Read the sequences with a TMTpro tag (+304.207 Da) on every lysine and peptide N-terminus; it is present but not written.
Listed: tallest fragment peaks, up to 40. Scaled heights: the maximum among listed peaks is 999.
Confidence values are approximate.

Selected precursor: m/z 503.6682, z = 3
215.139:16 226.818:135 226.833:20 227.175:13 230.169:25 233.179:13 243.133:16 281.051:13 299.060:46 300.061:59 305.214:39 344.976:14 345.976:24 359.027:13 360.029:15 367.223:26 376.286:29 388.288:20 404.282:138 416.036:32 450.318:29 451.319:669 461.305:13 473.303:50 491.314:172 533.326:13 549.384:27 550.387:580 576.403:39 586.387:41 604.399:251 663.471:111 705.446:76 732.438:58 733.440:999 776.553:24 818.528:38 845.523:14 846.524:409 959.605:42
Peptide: VSLELLVK
Match confidence: 50%
Could also be: VSLELIVK, 50%
I/L variants: identical fragment masses.
Measured neutral mass: 1507.983 Da
Interpreted peaks (first sequence):
451.319 y1+
550.387 y2+
663.471 y3+
776.553 y4+
404.282 b1+
491.314 b2+
604.399 b3+
733.440 b4+
846.524 b5+
959.605 b6+
473.303 b2-H2O+
586.387 b3-H2O+
376.286 a1+
576.403 a3+
705.446 a4+
818.528 a5+
215.139 internal-LE-CO
227.175 internal-LL
243.133 internal-LE
305.214 intact tag

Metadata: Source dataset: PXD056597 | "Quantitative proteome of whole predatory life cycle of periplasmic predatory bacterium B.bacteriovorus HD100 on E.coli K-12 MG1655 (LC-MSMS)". The sample was sourced from Bdellovibrio bacteriovorus HD100. Recorded for this sample: strain: HD100 and K-12 MG1655; material: cell pellet; genotype: wild type; medium: Ca/HEPES buffer. Proteolysis was carried out with trypsin. MS/MS acquired on Orbitrap Fusion Lumos.